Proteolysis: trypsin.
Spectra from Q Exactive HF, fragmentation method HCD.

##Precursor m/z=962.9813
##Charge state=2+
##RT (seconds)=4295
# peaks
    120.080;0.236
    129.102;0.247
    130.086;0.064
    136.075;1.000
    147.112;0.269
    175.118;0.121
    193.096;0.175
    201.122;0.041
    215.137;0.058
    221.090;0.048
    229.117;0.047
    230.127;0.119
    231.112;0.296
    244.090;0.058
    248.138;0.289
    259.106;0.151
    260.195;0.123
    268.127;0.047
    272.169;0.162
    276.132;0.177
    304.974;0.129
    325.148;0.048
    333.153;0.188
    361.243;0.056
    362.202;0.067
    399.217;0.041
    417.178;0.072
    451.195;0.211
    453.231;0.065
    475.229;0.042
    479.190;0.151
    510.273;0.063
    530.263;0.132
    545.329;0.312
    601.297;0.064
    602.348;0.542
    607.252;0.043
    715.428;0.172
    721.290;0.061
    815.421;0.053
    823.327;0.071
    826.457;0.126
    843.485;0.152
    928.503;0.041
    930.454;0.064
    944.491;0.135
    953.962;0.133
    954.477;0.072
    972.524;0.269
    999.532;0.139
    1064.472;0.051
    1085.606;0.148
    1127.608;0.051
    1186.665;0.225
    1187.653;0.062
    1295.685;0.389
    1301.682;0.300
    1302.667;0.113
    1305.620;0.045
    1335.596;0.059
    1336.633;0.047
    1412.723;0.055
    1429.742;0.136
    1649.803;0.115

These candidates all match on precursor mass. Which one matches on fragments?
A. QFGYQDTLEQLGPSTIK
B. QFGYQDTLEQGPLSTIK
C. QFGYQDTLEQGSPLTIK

A

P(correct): 0.99
Assigned peaks: {"147.112": "y1", "260.195": "y2", "361.243": "y3", "545.329": "y5", "602.348": "y6", "715.428": "y7", "843.485": "y8", "972.524": "y9", "1085.606": "y10", "1186.665": "y11", "1301.682": "y12", "1429.742": "y13", "1649.803": "y15", "276.132": "b2", "333.153": "b3", "129.102": "y1-H2O", "130.086": "y1-NH3", "826.457": "y8-NH3", "1412.723": "y13-NH3", "259.106": "b2-NH3", "479.190": "b4-NH3", "607.252": "b5-NH3", "721.290": "b6-H2O", "823.327": "b7-NH3", "1064.472": "b9-H2O", "1305.620": "b11-H2O", "248.138": "a2", "953.962": "precursor-H2O 2+", "954.477": "precursor-NH3 2+", "193.096": "int(GY-CO)", "215.137": "int(TL)", "221.090": "int(GY)", "244.090": "int(QD)", "120.080": "imm. F", "136.075": "imm. Y"}